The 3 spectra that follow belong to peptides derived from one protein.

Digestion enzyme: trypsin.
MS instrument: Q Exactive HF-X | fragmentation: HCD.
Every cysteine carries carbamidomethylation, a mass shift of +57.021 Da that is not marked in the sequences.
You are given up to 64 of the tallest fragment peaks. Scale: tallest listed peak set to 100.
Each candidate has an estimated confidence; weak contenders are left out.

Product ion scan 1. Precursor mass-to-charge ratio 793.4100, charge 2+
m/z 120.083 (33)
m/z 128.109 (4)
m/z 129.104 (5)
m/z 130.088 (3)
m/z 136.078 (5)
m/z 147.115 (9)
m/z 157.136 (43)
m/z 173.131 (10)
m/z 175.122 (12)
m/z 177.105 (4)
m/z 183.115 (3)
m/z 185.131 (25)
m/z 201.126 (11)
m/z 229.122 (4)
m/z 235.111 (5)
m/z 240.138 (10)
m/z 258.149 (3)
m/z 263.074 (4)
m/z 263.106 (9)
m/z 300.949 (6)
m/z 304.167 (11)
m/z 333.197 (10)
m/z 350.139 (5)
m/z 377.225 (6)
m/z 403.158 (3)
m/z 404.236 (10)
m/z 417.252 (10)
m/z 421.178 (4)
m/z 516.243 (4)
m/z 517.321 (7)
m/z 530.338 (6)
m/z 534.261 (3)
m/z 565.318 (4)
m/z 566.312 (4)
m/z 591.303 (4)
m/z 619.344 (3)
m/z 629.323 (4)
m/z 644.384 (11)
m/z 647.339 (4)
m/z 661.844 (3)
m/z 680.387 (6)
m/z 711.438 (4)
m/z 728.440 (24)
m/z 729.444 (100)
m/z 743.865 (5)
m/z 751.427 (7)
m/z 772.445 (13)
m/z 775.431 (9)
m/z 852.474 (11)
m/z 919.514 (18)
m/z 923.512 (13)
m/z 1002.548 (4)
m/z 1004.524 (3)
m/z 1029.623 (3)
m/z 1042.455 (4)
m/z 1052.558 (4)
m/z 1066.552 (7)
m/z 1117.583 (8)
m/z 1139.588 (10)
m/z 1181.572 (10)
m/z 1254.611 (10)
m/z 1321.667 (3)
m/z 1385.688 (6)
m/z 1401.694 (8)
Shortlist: {"AIFDSEATAYLAWK": "high"}
Peak assignments:
157.136	a2
120.083	imm(F)
185.131	b2
923.512	y8
852.474	y7
1254.611	y11
333.197	y2
404.236	y3
1139.588	y10
147.115	y1
1401.694	y12
517.321	y4
751.427	y6
680.387	y5
129.104	y1-H2O
136.078	imm(Y)
350.139	int. FDS
1052.558	y9
534.261	b5
130.088	y1-NH3

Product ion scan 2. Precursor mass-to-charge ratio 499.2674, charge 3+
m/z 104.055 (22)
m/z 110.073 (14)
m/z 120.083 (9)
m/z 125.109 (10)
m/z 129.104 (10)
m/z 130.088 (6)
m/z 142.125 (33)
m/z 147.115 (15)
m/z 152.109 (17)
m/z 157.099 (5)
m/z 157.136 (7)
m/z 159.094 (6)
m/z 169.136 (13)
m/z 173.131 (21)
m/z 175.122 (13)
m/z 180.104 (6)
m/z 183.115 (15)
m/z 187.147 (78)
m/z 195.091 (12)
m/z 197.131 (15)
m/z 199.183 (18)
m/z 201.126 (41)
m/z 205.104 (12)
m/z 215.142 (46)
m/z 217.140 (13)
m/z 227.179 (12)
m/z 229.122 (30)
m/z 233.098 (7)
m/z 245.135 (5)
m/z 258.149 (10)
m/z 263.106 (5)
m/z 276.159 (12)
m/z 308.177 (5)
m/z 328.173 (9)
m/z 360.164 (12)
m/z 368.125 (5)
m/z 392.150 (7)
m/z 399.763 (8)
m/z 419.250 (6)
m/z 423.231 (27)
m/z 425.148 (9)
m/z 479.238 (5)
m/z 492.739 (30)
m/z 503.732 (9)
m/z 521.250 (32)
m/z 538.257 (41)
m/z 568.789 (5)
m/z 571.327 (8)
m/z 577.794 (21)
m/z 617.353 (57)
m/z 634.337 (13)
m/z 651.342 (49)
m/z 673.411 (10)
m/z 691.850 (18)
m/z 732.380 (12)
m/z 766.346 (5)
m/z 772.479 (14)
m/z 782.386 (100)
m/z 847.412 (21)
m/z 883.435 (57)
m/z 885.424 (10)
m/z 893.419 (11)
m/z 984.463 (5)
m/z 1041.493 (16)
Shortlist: {"LDILGHDDPTMIR": "high"}
Peak assignments:
617.353	y5
201.126	a2
521.250	y9^2
229.122	b2
492.739	y8^2
104.055	imm(M)
577.794	y10^2
847.412	y7
691.850	y12^2
1041.493	y9
110.073	imm(H)
175.122	y1
634.337	y11^2
732.380	y6
425.148	int. GHDD
419.250	y3
568.789	y10-H2O^2
308.177	int. LGH
368.125	int. HDD
984.463	y8

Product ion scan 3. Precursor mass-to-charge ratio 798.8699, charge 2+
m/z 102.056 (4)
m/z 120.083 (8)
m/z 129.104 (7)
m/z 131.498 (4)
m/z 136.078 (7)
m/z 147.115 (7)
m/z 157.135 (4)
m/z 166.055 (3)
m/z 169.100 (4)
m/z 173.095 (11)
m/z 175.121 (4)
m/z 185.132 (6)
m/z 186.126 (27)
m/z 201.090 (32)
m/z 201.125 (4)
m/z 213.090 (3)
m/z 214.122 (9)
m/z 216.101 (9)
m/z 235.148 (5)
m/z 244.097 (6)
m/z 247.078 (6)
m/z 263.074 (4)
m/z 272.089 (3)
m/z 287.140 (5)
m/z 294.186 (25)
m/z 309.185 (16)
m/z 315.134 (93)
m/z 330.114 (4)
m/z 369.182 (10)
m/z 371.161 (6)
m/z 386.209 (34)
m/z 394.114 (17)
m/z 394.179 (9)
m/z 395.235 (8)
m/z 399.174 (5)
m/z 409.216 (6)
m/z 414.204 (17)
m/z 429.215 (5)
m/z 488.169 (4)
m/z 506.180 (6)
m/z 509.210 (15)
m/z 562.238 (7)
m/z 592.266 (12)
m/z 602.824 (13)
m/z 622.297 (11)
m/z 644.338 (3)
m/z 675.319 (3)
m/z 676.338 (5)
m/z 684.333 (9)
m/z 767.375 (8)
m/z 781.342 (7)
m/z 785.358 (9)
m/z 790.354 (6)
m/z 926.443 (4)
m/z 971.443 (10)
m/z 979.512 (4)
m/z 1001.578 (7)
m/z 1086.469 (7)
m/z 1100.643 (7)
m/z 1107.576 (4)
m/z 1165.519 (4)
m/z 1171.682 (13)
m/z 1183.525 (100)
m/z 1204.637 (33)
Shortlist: {"AENVPDWYIDSCK": "fairly high"}
Peak assignments:
1183.525	y9
315.134	b3
386.209	a4
201.090	b2
186.126	int. NV-CO
414.204	b4
509.210	y4
592.266	y9^2
622.297	y5
173.095	a2
971.443	y7
394.179	y3
785.358	y6
216.101	int. EN-CO
214.122	int. NV
147.115	y1
562.238	int. PDWY
136.078	imm(Y)
1086.469	y8
129.104	y1-H2O
790.354	prec-NH3^2
244.097	int. EN
287.140	a3
399.174	int. PDW
1165.519	y9-H2O
102.056	imm(E)
675.319	int. PDWYI
213.090	int. PD

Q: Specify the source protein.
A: DNA polymerase III PolC-type (polC, A0A1D2JQL0, Brochothrix thermosphacta).

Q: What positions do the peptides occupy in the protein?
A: AIFDSEATAYLAWK (568-581), LDILGHDDPTMIR (1092-1104), AENVPDWYIDSCK (1248-1260).

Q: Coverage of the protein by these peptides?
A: Sequence coverage: 40/1439 residues, 3%.